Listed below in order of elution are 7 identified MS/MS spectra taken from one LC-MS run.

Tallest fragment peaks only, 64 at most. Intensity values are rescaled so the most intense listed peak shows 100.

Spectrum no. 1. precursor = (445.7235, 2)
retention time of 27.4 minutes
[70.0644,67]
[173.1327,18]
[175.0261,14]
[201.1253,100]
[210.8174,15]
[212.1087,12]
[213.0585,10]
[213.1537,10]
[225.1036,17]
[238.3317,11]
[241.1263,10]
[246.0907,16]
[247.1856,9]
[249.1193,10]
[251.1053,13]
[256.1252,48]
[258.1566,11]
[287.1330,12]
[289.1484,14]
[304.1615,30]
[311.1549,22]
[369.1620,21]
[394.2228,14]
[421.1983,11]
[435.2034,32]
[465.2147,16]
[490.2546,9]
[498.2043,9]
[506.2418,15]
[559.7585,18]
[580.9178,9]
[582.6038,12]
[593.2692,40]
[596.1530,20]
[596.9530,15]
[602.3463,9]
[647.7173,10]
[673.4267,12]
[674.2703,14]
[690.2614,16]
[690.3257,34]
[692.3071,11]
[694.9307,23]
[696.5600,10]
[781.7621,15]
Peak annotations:
201.1253 b_2
70.0644 imm(P)
593.2692 y_5
690.3257 y_6
435.2034 y_3
304.1615 y_2
506.2418 y_4
287.1330 y_2-NH3
Hits: {"SLPSAMER": "near certain, 99%"}

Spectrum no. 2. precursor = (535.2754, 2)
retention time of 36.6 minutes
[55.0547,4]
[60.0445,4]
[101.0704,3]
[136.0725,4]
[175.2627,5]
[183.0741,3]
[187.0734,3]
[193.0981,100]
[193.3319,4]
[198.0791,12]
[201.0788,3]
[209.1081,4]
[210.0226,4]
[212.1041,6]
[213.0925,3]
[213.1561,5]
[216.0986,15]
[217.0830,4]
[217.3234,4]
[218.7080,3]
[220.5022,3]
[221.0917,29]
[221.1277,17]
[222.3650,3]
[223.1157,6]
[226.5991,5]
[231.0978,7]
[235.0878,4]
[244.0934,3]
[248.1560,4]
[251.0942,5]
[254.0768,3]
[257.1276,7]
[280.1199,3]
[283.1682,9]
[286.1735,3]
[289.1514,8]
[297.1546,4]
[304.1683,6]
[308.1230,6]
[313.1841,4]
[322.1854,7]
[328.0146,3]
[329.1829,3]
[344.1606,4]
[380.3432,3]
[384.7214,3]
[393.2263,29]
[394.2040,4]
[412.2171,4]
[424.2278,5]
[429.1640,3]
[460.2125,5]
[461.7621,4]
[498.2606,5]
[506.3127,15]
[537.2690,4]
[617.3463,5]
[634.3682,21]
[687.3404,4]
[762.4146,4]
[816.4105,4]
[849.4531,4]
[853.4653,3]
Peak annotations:
193.0981 a_2
393.2263 y_3
221.0917 b_2
634.3682 y_5
506.3127 y_4
216.0986 internal SQ
322.1854 y_2
308.1230 b_3
498.2606 y_8-NH3^2
617.3463 y_5-NH3
313.1841 internal QLA
60.0445 imm(S)
849.4531 y_7
762.4146 y_6
101.0704 imm(Q)
Hits: {"GYSQQLAFR": "near certain, 99%"}

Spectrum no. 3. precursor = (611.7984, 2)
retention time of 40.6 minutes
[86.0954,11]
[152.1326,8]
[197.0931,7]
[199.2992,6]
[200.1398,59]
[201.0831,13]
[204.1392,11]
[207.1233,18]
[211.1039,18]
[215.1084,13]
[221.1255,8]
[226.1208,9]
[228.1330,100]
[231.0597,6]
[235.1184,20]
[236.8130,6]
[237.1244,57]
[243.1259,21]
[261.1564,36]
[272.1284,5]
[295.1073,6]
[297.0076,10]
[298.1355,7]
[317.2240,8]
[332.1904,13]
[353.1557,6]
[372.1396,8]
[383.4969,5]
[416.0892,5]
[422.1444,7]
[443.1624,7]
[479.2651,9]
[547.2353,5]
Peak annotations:
228.1330 b_2
200.1398 a_2
261.1564 y_2
211.1039 b_2-NH3
332.1904 y_3
86.0954 imm(L/I)
479.2651 y_4
Hits: {"INIENC(cam)FANK": "very likely, 90%"}

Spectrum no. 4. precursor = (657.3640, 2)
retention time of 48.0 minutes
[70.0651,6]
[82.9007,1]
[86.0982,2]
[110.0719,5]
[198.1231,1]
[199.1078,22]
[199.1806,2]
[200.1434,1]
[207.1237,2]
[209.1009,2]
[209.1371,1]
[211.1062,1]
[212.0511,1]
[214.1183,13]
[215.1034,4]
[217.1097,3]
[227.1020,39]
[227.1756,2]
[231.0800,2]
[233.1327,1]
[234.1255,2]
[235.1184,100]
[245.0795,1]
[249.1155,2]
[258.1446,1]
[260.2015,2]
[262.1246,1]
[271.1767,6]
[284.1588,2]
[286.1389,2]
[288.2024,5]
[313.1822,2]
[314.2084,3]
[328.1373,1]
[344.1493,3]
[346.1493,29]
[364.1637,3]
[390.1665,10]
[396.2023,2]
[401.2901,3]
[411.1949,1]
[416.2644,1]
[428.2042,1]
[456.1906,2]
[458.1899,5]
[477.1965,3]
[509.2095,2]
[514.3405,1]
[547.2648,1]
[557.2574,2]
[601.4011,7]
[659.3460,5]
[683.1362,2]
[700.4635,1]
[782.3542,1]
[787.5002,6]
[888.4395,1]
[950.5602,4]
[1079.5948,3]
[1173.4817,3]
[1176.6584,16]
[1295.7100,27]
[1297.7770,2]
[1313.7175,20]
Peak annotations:
235.1184 b_2
227.1020 internal PE
346.1493 b_3-H2O
199.1078 internal PE-CO
1313.7175 p
1176.6584 y_10
390.1665 internal PEY
601.4011 y_5
70.0651 imm(P)
787.5002 y_7
271.1767 y_2-NH3
110.0719 imm(H)
288.2024 y_2
950.5602 y_8
364.1637 b_3
217.1097 b_2-H2O
314.2084 internal SLL
477.1965 internal PEYS
401.2901 y_3
1079.5948 y_9
86.0982 imm(L/I)
509.2095 b_4-H2O
227.1756 internal LL
207.1237 a_2
199.1806 internal LL-CO
700.4635 y_6
782.3542 b_7-H2O
Hits: {"HPEYSVSLLLR": "near certain, 99%"}

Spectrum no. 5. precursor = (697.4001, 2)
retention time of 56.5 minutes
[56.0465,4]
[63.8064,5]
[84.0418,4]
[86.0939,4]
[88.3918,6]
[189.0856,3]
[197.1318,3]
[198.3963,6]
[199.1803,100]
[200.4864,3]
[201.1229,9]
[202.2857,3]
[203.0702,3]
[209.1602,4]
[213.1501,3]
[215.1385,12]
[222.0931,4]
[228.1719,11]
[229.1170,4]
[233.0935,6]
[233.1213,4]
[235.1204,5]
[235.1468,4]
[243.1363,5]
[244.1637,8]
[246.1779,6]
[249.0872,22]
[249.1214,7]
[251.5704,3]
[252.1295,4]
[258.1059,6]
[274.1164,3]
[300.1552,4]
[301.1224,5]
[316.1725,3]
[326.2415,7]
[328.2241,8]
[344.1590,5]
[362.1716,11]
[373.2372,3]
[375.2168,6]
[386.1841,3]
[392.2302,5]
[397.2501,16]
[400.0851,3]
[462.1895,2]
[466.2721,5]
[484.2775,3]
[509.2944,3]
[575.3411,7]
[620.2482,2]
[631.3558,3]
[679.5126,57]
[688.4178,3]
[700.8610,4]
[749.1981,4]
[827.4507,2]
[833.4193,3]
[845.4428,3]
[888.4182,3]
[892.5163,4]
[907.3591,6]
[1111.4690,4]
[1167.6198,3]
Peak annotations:
199.1803 a_2
397.2501 b_4-H2O
228.1719 y_2-H2O
328.2241 b_3
575.3411 y_5
246.1779 y_2
375.2168 y_3
86.0939 imm(L/I)
892.5163 y_8
688.4178 y_6
484.2775 b_5-H2O
1167.6198 y_11
Hits: {"LLTSSGFITVEVK": "near certain, 99%"}

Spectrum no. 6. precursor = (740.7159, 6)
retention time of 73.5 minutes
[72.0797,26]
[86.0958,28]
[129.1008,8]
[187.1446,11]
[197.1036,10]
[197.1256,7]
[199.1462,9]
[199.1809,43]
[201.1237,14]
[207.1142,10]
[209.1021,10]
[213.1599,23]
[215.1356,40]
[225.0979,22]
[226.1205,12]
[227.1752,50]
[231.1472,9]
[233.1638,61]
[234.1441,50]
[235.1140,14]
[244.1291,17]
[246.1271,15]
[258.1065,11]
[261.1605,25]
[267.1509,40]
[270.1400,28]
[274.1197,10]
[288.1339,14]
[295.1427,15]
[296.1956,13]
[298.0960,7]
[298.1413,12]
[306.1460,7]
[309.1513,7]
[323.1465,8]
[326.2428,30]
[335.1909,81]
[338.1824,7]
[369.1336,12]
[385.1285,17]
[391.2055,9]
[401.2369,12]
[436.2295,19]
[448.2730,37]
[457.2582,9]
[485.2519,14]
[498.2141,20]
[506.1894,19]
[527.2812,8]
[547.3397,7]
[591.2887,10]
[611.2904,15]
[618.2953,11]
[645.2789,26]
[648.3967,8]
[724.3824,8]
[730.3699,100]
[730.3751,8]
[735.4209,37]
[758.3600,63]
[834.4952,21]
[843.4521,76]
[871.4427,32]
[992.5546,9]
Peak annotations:
730.3699 a_6
335.1909 y_3
843.4521 a_7
758.3600 b_6
233.1638 a_2
234.1441 y_2
448.2730 y_4
735.4209 y_7
871.4427 b_7
326.2428 internal LLV
86.0958 imm(L/I)
72.0797 imm(V)
645.2789 b_5
261.1605 b_2
834.4952 y_8
498.2141 internal LSHC(cam)
436.2295 b_7^2
506.1894 internal AC(cam)HH
385.1285 internal SHC(cam)
485.2519 b_4
288.1339 internal FSA-H2O
298.1413 internal PAE
401.2369 internal STVL
369.1336 internal AC(cam)H
992.5546 y_10
648.3967 y_6
323.1465 b_5^2
129.1008 y_1-H2O
527.2812 b_9-H2O^2
547.3397 y_5
306.1460 internal FSA
338.1824 internal LSH
Hits: {"FLSHC(cam)LLVTLAC(cam)HHPAEFTPAVHASLDKFFSAVSTVLTSK": "very likely, 90%"}

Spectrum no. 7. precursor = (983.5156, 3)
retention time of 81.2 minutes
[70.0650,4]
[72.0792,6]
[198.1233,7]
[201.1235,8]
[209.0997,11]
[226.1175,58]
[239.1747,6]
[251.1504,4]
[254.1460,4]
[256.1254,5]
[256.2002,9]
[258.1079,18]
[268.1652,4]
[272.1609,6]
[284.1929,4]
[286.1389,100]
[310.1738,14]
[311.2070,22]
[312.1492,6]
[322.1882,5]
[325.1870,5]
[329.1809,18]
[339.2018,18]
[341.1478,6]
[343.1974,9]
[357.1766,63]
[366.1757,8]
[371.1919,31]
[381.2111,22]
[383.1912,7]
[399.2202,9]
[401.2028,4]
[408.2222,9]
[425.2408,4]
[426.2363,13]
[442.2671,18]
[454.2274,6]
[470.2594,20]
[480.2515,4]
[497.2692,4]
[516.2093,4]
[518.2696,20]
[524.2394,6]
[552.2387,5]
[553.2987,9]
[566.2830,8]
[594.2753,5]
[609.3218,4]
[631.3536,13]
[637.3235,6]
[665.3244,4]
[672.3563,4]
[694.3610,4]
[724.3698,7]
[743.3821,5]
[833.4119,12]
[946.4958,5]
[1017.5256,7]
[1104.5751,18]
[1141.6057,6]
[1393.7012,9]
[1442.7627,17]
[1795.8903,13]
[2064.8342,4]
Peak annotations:
286.1389 b_3
357.1766 b_4
226.1175 internal PGA
371.1919 internal ADAL
381.2111 y_3
470.2594 b_5
518.2696 y_4
442.2671 a_5
1104.5751 y_10
339.2018 internal LPGA
258.1079 internal ADA
329.1809 a_4
1442.7627 y_14
310.1738 y_2
426.2363 internal PGALS
631.3536 y_5
833.4119 y_7
553.2987 b_6-H2O
1393.7012 b_14
343.1974 internal TAVA
366.1757 internal HLD
201.1235 internal LS
1017.5256 y_9
383.1912 internal DLPG
272.1609 internal TAV
72.0792 imm(V)
946.4958 y_8
322.1882 internal AHL
743.3821 b_8
401.2028 internal DALT
268.1652 internal LPG
70.0650 imm(P)
497.2692 internal PGALSA
251.1504 internal HL
672.3563 b_7
609.3218 y_11^2
Hits: {"VADALTTAVAHLDDLPGALSALSDLHAYK": "near certain, 99%"}

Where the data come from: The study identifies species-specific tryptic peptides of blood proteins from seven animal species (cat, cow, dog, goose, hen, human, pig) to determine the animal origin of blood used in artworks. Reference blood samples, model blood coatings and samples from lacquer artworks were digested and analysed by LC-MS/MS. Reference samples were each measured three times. Conditions of this sample: extract: tryptic peptide digest. Proteolysis was carried out with trypsin. Mass spectrometer: timsTOF HT.